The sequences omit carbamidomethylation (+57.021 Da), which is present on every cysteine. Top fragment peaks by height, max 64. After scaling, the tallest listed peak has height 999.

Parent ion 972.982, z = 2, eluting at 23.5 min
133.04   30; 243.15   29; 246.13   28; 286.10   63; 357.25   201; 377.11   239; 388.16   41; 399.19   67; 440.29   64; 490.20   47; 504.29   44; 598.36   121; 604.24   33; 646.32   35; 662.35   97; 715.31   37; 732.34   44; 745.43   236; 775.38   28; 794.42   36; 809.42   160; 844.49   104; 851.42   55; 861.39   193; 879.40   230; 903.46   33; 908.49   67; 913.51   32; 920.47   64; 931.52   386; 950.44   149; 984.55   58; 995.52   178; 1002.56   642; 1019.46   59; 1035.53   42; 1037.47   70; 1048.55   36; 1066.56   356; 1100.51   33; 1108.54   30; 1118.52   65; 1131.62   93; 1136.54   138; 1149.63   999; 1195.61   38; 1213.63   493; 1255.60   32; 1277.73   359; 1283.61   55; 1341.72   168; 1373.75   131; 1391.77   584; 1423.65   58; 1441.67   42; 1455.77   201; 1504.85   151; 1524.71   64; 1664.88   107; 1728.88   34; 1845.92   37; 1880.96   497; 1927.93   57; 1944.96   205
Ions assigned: 357.25 -> y3 +PLK; 504.29 -> y4 +M[Oxidation]; 662.35 -> y6 +GT; 809.42 -> y7 +F; 908.49 -> y8 +V; 995.52 -> y9 +S; 1066.56 -> y10 +A; 1213.63 -> y11 +F; 1341.72 -> y12 +K; 1455.77 -> y13 +N; 1728.88 -> y15 +CI; 377.11 -> b3 +SEC; 490.20 -> b4 +I; 604.24 -> b5 +N; 732.34 -> b6 +K; 879.40 -> b7 +F; 950.44 -> b8 +A; 1037.47 -> b9 +S; 1136.54 -> b10 +V; 1283.61 -> b11 +F; 1441.67 -> b13 +GT; 440.29 -> y4-CH4SO; 598.36 -> y6-CH4SO; 745.43 -> y7-CH4SO; 844.49 -> y8-CH4SO; 931.52 -> y9-CH4SO; 1002.56 -> y10-CH4SO; 1048.55 -> y10-H2O; 1149.63 -> y11-CH4SO; 1195.61 -> y11-H2O; 1277.73 -> y12-CH4SO; 1391.77 -> y13-CH4SO; 1504.85 -> y14-CH4SO; 1664.88 -> y15-CH4SO; 920.47 -> y16-H2O++; 715.31 -> b6-NH3; 861.39 -> b7-H2O; 1019.46 -> b9-H2O; 1118.52 -> b10-H2O; 1423.65 -> b13-H2O; 1524.71 -> b14-CH4SO; 1944.96 -> precursor; 388.16 -> CIN internal; 133.04 -> immonium C(cam)
Best hit: SECINKFASVFGTM[Oxidation]PLK
Est. probability: 99%
Modified residues: oxidation on M14
Chemical formula: C86H137N21O26S2
Protein's organism: Homo sapiens
Measured neutral mass: 1943.949 Da

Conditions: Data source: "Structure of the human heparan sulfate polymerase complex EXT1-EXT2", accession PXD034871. Sample source (organism): Homo sapiens. Sample conditions: strain: FreeStyle 293-F; material: purified recombinant protein complex (EXT1-EXT2); genotype: co-expression of N-terminally truncated EXT1 and EXT2 (His-tagged, secreted); extract: in-gel trypsin digest. Digestion enzyme: trypsin. Measured on Q Exactive.